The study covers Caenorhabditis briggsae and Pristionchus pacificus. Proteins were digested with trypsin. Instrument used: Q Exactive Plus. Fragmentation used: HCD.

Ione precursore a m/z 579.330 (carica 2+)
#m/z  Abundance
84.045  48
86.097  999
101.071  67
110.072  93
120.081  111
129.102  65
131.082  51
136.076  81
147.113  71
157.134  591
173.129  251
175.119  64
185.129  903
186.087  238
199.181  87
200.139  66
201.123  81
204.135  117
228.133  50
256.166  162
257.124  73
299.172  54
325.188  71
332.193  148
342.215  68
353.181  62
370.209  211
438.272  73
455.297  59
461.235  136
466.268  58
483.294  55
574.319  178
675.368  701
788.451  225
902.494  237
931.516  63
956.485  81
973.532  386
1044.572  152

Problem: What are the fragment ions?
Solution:
m/z 86.097: Imm-L/I
m/z 185.129: b2
m/z 675.368: y6
m/z 157.134: a2
m/z 973.532: y9
m/z 186.087: int AN
m/z 902.494: y8
m/z 788.451: y7
m/z 370.209: b4
m/z 574.319: y5
m/z 256.166: b3
m/z 1044.572: y10
m/z 332.193: y3
m/z 461.235: y4
m/z 204.135: y2
m/z 257.124: int AAN
m/z 147.113: y1
m/z 342.215: a4
m/z 101.071: Imm-Q
m/z 200.139: int NI-CO
m/z 129.102: y1-H2O
m/z 353.181: b4-NH3
m/z 455.297: a5
m/z 466.268: b5-NH3
m/z 483.294: b5
m/z 299.172: int ANI
m/z 228.133: int NI
m/z 84.045: Imm-E-H2O

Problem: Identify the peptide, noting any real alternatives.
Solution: LAANITLEQGK
Match confidence: firm

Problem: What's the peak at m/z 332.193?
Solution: Peak m/z 332.193 -> y3: the last 3 residues (QGK), charge 1+.

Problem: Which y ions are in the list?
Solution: y1, y2, y3, y4, y5, y6, y7, y8, y9 and y10.

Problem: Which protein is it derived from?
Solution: Probable methylmalonate-semialdehyde/malonate-semialdehyde dehydrogenase [acylating], mitochondrial (WBGene00108100, A0A2A6CZ33, Pristionchus pacificus), residues 105 to 115.

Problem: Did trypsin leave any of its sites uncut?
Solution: Zero missed sites.